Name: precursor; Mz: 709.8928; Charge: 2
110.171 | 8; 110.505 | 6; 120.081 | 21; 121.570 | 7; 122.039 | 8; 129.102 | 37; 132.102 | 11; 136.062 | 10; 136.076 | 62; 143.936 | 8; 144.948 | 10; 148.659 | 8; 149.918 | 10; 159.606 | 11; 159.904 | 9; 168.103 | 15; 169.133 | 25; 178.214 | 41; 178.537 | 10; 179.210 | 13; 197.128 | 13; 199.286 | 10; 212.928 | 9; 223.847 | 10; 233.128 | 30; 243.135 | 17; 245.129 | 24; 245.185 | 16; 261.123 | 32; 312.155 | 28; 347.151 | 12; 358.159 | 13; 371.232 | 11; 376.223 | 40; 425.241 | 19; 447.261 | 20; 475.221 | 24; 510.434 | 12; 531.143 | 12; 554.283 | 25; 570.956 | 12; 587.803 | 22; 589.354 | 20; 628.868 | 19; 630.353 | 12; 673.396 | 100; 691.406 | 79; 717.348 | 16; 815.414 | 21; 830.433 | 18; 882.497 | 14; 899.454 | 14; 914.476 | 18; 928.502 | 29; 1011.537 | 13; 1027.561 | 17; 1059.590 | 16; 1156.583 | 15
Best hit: YPVDLEISKELL
Confidence in the match: 0.99
Mods: none
Molecular formula: C66H107N13O21
Theoretical neutral mass: 1417.7704 Da
Precursor mass error: +0.4 ppm
Backbone bonds with an ion: 7 of 11
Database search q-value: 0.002
Source protein: Ubiquitin carboxyl-terminal hydrolase 10 (USP10, Q14694)
Location: 706-717
Precursor neutral mass: 1417.771 Da
Stretches of unproven order: Y1-P2, L5-E6, S8-E10
What each peak is: y1 = 132.102, immonium Y = 136.076, a2 = 233.128, y2 = 245.185, b2 = 261.123, internal-PVD = 312.155, internal-DLE = 358.159, internal-KEL = 371.232, internal-PVDL = 425.241, b4 = 475.221, internal-PVDLE = 554.283, b10 2+ = 587.803, y5 = 589.354, b6 = 717.348, b7 = 830.433, b8-H2O = 899.454, b9-H2O = 1027.561, y9 = 1059.590, b10-H2O = 1156.583

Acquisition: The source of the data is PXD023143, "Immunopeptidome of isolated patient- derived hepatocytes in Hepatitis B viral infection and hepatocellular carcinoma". The sample was obtained from Homo sapiens. Recorded for this sample: extract: HLA-I bound peptides (immunoprecipitation). The spectra come from peptides that were not subjected to protease digestion. Run on Orbitrap Fusion Lumos, fragmented with HCD.